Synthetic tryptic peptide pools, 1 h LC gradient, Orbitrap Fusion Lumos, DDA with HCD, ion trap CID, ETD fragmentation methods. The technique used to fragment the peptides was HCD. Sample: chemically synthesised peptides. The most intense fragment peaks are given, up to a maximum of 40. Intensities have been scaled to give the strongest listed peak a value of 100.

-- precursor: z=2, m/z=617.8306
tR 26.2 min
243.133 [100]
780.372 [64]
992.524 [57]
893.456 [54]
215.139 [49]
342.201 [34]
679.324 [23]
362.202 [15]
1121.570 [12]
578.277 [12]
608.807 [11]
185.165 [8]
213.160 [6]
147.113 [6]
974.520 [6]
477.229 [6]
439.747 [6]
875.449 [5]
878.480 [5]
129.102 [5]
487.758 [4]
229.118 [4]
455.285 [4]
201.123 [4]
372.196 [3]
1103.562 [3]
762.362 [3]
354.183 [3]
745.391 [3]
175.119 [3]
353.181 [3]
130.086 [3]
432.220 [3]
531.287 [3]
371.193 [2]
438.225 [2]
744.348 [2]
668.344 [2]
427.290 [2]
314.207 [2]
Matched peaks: 243.133: b2 | 780.372: y7 | 992.524: y9 | 893.456: y8 | 215.139: a2 | 342.201: b3 | 679.324: y6 | 362.202: y3 | 1121.570: y10 | 578.277: y5 | 185.165: internal-VL-CO | 213.160: internal-VL | 147.113: y1 | 974.520: y9-H2O | 477.229: y4 | 875.449: y8-H2O | 129.102: y1-H2O | 487.758: y9-H2O++ | 229.118: internal-EV | 455.285: b4 | 201.123: internal-EV-CO | 1103.562: y10-H2O | 762.362: y7-H2O | 130.086: y1-NH3 | 438.225: y8-H2O++ | 427.290: a4 | 314.207: a3
Leading candidate: IEVLTTTDSQK (0.99)
PTMs: none
Molecular formula: C52H91N13O21
Theoretical neutral mass: 1233.6452 Da
Mass error: +1.1 ppm
Share of listed intensity explained: 91%
Bond coverage: 9 of 10
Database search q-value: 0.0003
Observed mass: 1233.647 Da